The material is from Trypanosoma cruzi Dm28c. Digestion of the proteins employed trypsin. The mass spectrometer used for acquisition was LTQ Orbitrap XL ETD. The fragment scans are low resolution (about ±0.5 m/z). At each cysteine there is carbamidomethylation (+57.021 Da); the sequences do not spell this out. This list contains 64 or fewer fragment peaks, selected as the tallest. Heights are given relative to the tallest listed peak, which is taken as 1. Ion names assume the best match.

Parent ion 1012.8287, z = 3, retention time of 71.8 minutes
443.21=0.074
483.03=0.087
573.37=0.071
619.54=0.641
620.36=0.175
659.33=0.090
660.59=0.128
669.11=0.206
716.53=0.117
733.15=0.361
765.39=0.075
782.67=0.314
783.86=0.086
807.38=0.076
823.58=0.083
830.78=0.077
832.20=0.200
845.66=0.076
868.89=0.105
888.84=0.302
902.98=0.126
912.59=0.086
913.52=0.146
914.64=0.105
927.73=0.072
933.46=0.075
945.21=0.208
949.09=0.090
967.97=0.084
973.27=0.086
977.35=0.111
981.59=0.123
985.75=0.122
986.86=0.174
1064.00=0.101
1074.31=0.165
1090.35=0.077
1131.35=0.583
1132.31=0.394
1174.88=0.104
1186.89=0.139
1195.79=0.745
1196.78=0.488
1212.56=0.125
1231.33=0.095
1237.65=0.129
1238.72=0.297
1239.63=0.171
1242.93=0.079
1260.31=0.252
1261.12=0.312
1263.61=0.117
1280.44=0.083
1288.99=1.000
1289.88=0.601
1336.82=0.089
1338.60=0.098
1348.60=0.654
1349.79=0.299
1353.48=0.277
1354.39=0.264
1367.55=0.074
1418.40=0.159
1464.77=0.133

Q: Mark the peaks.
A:
765.39 y6
912.59 y7 +F
1237.65 y10 +PLD
619.54 y10(2+)
1336.82 y11 +V
669.11 y11(2+)
1464.77 y13 +GA
733.15 y13(2+)
782.67 y14(2+) +V
832.20 y15(2+) +V
888.84 y16(2+) +L
945.21 y17(2+) +L
1074.31 y19(2+) +EE
716.53 y19(3+)
1131.35 y20(2+) +N
1195.79 y21(2+) +E
1260.31 y22(2+) +E
1288.99 y23(2+) +G
1353.48 y24(2+) +E
949.09 b18(2+)
1367.55 b25(2+)
443.21 b4-H2O

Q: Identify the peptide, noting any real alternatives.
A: SDEEGEENEELLVVGAVPLDFGELYRK
Certainty: firm
Not ruled out: none

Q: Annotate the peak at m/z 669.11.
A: For m/z 669.11, the assignment is y11(2+): the last 11 residues (VPLDFGELYRK), charge 2+.

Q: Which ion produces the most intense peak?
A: m/z 1288.99 is y23(2+): the last 23 residues (GEENEELLVVGAVPLDFGELYRK), charge 2+.